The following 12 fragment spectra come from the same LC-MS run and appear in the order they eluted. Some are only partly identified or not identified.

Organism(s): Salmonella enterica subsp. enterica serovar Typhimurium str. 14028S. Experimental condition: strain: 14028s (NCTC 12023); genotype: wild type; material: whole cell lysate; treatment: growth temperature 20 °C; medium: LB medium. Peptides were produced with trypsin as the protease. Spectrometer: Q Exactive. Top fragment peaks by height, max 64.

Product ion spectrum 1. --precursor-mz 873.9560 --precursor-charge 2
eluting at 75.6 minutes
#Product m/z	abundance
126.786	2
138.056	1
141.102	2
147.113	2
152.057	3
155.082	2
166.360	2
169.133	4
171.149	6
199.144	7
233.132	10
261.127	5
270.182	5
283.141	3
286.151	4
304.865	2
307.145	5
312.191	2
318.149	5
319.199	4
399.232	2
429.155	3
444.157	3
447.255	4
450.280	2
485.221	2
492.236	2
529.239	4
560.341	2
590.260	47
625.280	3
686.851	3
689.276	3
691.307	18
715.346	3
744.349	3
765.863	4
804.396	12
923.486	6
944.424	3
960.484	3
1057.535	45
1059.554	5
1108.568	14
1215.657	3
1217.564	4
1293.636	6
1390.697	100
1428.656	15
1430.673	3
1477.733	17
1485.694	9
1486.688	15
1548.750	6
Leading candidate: VVASPGQGQSFEIQATK, near certain
Error: +1.5 ppm | Share of listed intensity explained: 40% | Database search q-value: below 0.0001 | Neutral mass: 1745.897 Da
Fragment matches: 147.113 [y1], 319.199 [y3], 447.255 [y4], 560.341 [y5], 923.486 [y8], 1108.568 [y10], 1293.636 [y12], 1390.697 [y13], 1477.733 [y14], 199.144 [b2], 270.182 [b3], 686.851 [y13-H2O++], 171.149 [a2], 155.082 [internal PG], 283.141 [internal PGQ]

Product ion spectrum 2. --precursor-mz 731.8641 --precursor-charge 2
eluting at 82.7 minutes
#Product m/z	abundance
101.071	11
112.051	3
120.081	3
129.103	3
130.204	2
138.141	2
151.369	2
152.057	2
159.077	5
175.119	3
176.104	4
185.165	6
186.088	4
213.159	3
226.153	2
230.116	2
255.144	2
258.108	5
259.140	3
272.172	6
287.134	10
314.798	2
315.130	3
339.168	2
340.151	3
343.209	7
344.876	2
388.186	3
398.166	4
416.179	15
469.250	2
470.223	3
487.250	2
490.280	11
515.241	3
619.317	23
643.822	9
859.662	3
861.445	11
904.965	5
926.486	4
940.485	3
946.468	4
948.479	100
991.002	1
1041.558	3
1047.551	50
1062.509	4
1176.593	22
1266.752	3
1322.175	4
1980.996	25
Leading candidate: TGQEVSEIEFAPR, near certain
Error: +2.5 ppm | Share of listed intensity explained: 75% | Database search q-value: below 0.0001 | Neutral mass: 1461.714 Da
Fragment matches: 175.119 [y1], 272.172 [y2], 343.209 [y3], 490.280 [y4], 619.317 [y5], 861.445 [y7], 948.479 [y8], 1047.551 [y9], 1176.593 [y10], 159.077 [b2], 287.134 [b3], 416.179 [b4], 515.241 [b5], 255.144 [y2-NH3], 643.822 [y11-H2O++], 398.166 [b4-H2O], 259.140 [a3], 487.250 [a5], 186.088 [internal GQ], 230.116 [internal QE-CO], 258.108 [internal QE], 315.130 [internal GQE], 101.071 [imm Q], 120.081 [imm F]

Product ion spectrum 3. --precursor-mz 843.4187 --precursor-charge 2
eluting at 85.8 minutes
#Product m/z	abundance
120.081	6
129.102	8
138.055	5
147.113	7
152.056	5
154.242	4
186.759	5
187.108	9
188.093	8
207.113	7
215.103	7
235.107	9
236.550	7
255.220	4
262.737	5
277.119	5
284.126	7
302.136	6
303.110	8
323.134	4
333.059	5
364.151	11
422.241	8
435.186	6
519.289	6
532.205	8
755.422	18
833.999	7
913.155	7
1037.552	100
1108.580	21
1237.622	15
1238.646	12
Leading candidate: DVSFEAPNAPHVFQK, near certain
Error: +1.1 ppm | Share of listed intensity explained: 73% | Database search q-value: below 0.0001 | Neutral mass: 1684.823 Da
Fragment matches: 147.113 [y1], 422.241 [y3], 755.422 [y6], 1037.552 [y9], 519.289 [y9++], 1108.580 [y10], 1237.622 [y11], 215.103 [b2], 302.136 [b3], 129.102 [y1-H2O], 284.126 [b3-H2O], 187.108 [a2], 207.113 [internal SF-CO], 235.107 [internal SF], 277.119 [internal FE], 364.151 [internal SFE], 435.186 [internal SFEA], 120.081 [imm F]

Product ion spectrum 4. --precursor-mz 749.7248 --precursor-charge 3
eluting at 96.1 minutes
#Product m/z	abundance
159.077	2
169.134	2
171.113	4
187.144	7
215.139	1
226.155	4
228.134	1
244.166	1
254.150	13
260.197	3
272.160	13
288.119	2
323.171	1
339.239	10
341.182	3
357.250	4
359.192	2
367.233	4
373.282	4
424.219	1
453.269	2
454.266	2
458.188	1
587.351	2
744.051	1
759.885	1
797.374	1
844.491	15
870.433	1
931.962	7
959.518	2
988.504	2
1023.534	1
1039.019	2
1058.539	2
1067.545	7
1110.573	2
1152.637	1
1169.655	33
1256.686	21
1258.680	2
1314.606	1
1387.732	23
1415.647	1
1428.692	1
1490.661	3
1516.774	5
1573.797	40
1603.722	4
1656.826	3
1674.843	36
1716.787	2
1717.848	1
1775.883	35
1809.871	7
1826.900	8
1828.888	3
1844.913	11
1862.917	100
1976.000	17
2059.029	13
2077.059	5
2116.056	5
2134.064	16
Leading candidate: IGTISTTGEMSPLDAREDLIK, near certain
Error: +2.7 ppm | Share of listed intensity explained: 86% | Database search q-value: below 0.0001 | Neutral mass: 2246.153 Da
Fragment matches: 260.197 [y2], 373.282 [y3], 187.144 [y3++], 844.491 [y7], 959.518 [y8], 1169.655 [y10], 1256.686 [y11], 1387.732 [y12], 1516.774 [y13], 1573.797 [y14], 1674.843 [y15], 1775.883 [y16], 1862.917 [y17], 931.962 [y17++], 1976.000 [y18], 988.504 [y18++], 2077.059 [y19], 1039.019 [y19++], 2134.064 [y20], 1067.545 [y20++], 171.113 [b2], 272.160 [b3], 1152.637 [y10-NH3], 1656.826 [y15-H2O], 1844.913 [y17-H2O], 2059.029 [y19-H2O], 2116.056 [y20-H2O], 1058.539 [y20-H2O++], 254.150 [b3-H2O], 367.233 [b4-H2O], 454.266 [b5-H2O], 244.166 [a3], 744.051 [prec-NH3+++], 159.077 [internal GT], 215.139 [internal TI], 288.119 [internal TGE], 359.192 [internal GTIS]

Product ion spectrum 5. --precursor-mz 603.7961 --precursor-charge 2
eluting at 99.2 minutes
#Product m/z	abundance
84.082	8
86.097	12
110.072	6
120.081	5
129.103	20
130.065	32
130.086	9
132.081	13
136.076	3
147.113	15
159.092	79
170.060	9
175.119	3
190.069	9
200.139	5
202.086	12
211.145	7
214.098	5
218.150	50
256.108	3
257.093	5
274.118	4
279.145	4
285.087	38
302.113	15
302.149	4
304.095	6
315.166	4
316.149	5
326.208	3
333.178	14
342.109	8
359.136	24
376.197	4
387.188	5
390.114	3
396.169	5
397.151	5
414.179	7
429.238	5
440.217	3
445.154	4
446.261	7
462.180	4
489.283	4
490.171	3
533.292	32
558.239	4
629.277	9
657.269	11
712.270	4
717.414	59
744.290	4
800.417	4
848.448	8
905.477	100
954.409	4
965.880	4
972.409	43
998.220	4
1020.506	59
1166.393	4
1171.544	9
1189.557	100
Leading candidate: WDGMLASLDAK, near certain
Error: +2.1 ppm | Share of listed intensity explained: 58% | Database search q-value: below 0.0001 | Source protein: L-cystine-binding protein TcyJ (fliY, A0A0F6B2T6) | Species: Salmonella typhimurium | Neutral mass: 1205.578 Da
Fragment matches: 147.113 [y1], 218.150 [y2], 333.178 [y3], 446.261 [y4], 533.292 [y5], 717.414 [y7], 848.448 [y8], 905.477 [y9], 1020.506 [y10], 302.113 [b2], 359.136 [b3], 490.171 [b4], 129.103 [y1-H2O], 130.086 [y1-NH3], 200.139 [y2-H2O], 315.166 [y3-H2O], 316.149 [y3-NH3], 429.238 [y4-NH3], 274.118 [a2], 462.180 [a4], 304.095 [internal DGM], 387.188 [internal ASLD], 84.082 [imm K-NH3], 86.097 [imm L/I], 159.092 [imm W]

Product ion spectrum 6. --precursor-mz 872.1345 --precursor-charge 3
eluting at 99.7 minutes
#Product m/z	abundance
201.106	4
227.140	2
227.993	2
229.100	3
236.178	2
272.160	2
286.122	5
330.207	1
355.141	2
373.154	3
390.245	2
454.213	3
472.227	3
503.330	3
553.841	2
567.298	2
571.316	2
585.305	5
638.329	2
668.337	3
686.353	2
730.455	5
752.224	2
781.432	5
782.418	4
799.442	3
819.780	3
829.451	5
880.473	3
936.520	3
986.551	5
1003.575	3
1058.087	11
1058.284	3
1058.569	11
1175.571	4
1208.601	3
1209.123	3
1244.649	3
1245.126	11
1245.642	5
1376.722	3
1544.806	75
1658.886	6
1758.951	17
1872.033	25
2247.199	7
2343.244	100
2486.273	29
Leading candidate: SAIPMGSVLTLPATGSESNAGAVISRK, very likely
Error: +0.8 ppm | Share of listed intensity explained: 67% | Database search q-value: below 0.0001 | Neutral mass: 2613.382 Da
Fragment matches: 390.245 [y3], 503.330 [y4], 730.455 [y7], 638.329 [y13++], 1376.722 [y14], 1544.806 [y16], 829.451 [y17++], 1758.951 [y18], 1872.033 [y19], 936.520 [y19++], 1058.087 [y22++], 2343.244 [y24], 272.160 [b3], 201.106 [internal PM-CO], 229.100 [internal PM], 286.122 [internal PMG], 373.154 [internal PMGS], 472.227 [internal PMGSV], 585.305 [internal PMGSVL]

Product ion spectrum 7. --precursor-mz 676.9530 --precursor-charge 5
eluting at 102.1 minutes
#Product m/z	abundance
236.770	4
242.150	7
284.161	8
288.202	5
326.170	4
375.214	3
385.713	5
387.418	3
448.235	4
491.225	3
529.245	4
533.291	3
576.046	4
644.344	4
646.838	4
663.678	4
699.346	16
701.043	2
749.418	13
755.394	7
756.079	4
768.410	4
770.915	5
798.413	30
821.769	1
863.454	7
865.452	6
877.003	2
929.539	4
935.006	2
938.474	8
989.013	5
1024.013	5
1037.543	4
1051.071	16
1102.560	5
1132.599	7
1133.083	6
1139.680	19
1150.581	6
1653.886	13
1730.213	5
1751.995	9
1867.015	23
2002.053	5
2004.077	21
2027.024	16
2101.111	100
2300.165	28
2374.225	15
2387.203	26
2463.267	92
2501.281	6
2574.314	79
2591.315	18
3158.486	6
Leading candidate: YLHDLGVPVSPEVVVARGEQEGWNPEFTKK, very likely
Error: +2.5 ppm | Share of listed intensity explained: 23% | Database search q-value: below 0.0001 | Neutral mass: 3379.729 Da
Fragment matches: 749.418 [y6], 375.214 [y6++], 863.454 [y7], 938.474 [y16++], 1037.543 [y18++], 2300.165 [y20], 1150.581 [y20++], 2387.203 [y21], 529.245 [b4], 699.346 [b6], 798.413 [b7], 448.235 [b8++], 2501.281 [b23-NH3], 284.161 [internal PVS], 326.170 [internal PEV]

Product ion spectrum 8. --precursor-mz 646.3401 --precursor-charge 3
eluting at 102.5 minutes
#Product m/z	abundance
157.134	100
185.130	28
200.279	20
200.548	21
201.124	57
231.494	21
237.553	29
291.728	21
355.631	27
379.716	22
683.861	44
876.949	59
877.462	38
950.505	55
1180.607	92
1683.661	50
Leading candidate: AIDGTLSVMVGGDKAIFDK, toss-up
Neutral mass: 1935.998 Da
Fragment matches: 950.505 [y9], 1180.607 [y11], 683.861 [y13++], 876.949 [y17++], 185.130 [b2], 157.134 [a2], 201.124 [internal LS]

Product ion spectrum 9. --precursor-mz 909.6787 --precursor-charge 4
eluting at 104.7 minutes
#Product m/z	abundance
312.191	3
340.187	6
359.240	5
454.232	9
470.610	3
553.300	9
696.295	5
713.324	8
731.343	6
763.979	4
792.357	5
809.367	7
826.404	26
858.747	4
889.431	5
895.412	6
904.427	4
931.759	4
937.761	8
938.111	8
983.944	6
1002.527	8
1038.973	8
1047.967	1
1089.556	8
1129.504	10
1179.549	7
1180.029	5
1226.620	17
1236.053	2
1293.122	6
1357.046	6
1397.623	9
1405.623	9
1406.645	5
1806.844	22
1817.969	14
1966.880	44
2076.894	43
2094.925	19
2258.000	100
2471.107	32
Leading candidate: VQDQNQIPELNVYQC[Carbamidomethyl]GTYQMHSLSEAQDIAR, very likely
Error: +2.1 ppm | Share of listed intensity explained: 80% | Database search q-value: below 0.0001 | Neutral mass: 3634.686 Da
Fragment matches: 359.240 [y3], 889.431 [y8], 1002.527 [y9], 1089.556 [y10], 1226.620 [y11], 1806.844 [y16], 1966.880 [y17], 983.944 [y17++], 2094.925 [y18], 1047.967 [y18++], 2258.000 [y19], 1129.504 [y19++], 2471.107 [y21], 1236.053 [y21++], 1179.549 [y30+++], 713.324 [b6], 826.404 [b7], 895.412 [y16-NH3++], 2076.894 [y18-H2O], 1038.973 [y18-H2O++], 696.295 [b6-NH3], 809.367 [b7-NH3], 340.187 [internal IPE], 454.232 [internal PELN], 553.300 [internal PELNV]

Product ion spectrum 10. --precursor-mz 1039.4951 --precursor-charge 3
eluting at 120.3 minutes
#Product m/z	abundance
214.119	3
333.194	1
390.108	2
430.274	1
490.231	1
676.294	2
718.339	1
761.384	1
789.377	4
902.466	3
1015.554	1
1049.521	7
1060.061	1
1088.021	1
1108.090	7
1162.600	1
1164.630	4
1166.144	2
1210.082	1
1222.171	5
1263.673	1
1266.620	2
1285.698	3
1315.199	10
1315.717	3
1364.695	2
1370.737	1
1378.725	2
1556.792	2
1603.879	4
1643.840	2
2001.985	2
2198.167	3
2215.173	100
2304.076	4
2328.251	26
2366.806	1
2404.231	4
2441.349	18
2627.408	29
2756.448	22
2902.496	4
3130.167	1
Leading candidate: C[Carbamidomethyl]DNPVLIMGDMNISPTDLDIGIGEENRK, toss-up
Neutral mass: 3115.463 Da
Fragment matches: 902.466 [y8], 1015.554 [y9], 1556.792 [y14], 1643.840 [y15], 2001.985 [y18], 390.108 [b3]
Probable second peptide in the scan: AAAFEGELIPASQIDRLATLPTYEEAIAR (3+, m/z 1039.55): 214.119 [b3], 430.274 [y4], 490.231 [b5], 676.294 [b7], 789.377 [b8], 1049.521 [y9], 1603.879 [y14], 2215.173 [y20], 2328.251 [y21], 2441.349 [y22], 2627.408 [y24], 2756.448 [y25]

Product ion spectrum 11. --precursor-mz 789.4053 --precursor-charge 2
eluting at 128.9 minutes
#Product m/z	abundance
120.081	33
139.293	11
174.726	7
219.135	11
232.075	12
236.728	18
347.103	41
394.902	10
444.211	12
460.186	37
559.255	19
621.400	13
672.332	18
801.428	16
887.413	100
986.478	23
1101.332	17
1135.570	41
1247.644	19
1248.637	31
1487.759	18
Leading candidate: AC[Carbamidomethyl]DLVLQQGLNFLS, very likely
Error: +2.6 ppm | Share of listed intensity explained: 30% | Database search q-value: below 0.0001 | Neutral mass: 1576.796 Da
Fragment matches: 219.135 [y2], 232.075 [b2], 347.103 [b3], 460.186 [b4], 559.255 [b5], 120.081 [imm F]

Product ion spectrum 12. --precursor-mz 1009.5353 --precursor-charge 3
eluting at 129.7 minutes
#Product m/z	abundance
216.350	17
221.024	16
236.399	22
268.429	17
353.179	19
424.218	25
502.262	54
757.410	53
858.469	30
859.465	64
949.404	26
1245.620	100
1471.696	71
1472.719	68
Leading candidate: [Gln->pyro-Glu]-QAGIALAGGHSIDAPEPIFGLAVTGVVPTER, toss-up
Neutral mass: 3025.584 Da
Fragment matches: 502.262 [y4], 757.410 [y7], 858.469 [y8], 353.179 [b4], 424.218 [b5], 1245.620 [b14], 1471.696 [b16]